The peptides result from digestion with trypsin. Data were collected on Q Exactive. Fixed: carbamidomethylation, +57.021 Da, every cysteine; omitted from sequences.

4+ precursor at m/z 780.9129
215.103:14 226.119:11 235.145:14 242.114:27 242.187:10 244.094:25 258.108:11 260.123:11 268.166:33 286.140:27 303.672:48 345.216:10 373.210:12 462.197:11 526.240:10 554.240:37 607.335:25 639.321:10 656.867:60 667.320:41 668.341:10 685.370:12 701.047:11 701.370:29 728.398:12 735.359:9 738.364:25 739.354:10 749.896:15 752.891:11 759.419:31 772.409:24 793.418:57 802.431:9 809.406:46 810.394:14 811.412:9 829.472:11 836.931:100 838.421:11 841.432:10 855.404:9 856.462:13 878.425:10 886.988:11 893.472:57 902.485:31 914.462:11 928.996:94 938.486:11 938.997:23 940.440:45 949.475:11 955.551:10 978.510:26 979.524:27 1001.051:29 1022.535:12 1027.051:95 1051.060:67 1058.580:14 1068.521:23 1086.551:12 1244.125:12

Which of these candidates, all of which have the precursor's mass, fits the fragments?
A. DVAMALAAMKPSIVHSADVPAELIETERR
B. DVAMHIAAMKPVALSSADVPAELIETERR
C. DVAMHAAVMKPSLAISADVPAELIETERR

B = DVAMHIAAMKPVALSSADVPAELIETERR.

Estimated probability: 99%
Peak labels:
215.103 b2
268.166 internal PVA
286.140 b3
554.240 b5
607.335 y10++
656.867 y11++
667.320 b6
668.341 b13++
738.364 b7
749.896 y13++
793.418 y14++
809.406 b8
836.931 y15++
838.421 b17-H2O++
856.462 y24+++
893.472 y16++
928.996 y17++
940.440 b9
978.510 y18++
1027.051 y19++
1068.521 b10